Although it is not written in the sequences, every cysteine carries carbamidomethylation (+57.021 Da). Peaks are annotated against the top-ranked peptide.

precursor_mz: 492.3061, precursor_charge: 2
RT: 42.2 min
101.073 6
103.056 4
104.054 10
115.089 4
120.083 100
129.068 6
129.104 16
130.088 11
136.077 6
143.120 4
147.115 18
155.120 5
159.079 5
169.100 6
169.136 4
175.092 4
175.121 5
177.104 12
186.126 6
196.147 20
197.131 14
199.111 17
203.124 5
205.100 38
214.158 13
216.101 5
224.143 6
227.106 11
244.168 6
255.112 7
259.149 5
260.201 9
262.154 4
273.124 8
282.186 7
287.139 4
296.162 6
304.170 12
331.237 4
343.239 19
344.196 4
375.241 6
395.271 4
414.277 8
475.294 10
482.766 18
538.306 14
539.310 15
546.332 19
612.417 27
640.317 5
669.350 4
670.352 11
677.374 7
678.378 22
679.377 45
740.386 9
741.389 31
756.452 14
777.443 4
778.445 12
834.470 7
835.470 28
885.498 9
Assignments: 147.115 [y(1)] | 331.237 [y(3)] | 612.417 [y(6)] | 159.079 [b(2)] | 273.124 [b(3)] | 129.104 [y(1)-H2O] | 130.088 [y(1)-NH3] | 255.112 [b(3)-H2O]
Peptide call: GTNVPAILAK - good
Chemical formula: C44H78N12O13
Mass error: +16.8 ppm
Explained intensity: 12%
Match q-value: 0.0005
Source protein: Cellobiose phosphorylase (MX635_02795, A0AAW8R793)
Location: 194-203
Residues the ladder does not order: G1-T2, P5-I7, L8-A9
Looks chimeric with: FGVMASQLK (2+), giving 205.100 [b(2)] | 260.201 [y(2)] | 304.170 [b(3)] | 475.294 [y(4)] | 546.332 [y(5)] | 677.374 [y(6)]

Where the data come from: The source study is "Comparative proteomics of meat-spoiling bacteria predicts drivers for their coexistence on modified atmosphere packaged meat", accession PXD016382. Conditions of this sample: material: bacterial cells; medium: meat simulation medium; time: exponential growth phase. Proteins were proteolysed with trypsin. Instrument: Q Exactive HF-X; fragmentation: HCD.